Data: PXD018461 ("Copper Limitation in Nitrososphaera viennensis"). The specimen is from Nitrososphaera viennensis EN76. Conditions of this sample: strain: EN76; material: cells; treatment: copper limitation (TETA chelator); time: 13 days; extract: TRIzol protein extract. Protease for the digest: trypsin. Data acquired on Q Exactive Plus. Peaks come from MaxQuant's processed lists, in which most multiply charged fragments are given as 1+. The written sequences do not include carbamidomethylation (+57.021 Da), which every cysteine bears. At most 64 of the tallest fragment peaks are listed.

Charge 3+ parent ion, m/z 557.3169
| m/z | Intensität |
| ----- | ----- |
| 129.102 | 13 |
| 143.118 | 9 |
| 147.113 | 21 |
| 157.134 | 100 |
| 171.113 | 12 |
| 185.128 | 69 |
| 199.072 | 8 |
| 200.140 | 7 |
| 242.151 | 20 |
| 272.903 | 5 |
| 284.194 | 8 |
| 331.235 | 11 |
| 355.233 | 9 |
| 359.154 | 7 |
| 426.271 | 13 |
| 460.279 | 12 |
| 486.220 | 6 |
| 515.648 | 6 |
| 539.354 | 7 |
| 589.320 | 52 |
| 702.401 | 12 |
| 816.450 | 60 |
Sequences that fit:
  ALVAALSEVNIEEALK - almost certain, 99%
Modified residues: none; Elemental formula: C74H128N18O25; Calculated monoisotopic mass: 1668.9298 Da; Error: -0.6 ppm; Bonds covered: 11 of 15; Source protein: Large ribosomal subunit protein P1 (rpl12p, A0A060HQZ0); Position in protein: 49-64; Organism: Nitrososphaera viennensis; Precursor neutral mass: 1668.929 Da; Order not shown by the fragments: A1-L2, S7-V9, A14-L15
Peak annotations: 147.11 is y1, 331.24 is y3, 460.28 is y4, 589.32 is y5, 702.40 is y6, 816.45 is y7, 185.13 is b2, 284.19 is b3, 355.23 is b4, 426.27 is b5, 539.35 is b6, 129.10 is y1-H2O, 157.13 is a2, 143.12 is int VA-CO, 171.11 is int VA, 242.15 is int VAA, 486.22 is int NIEE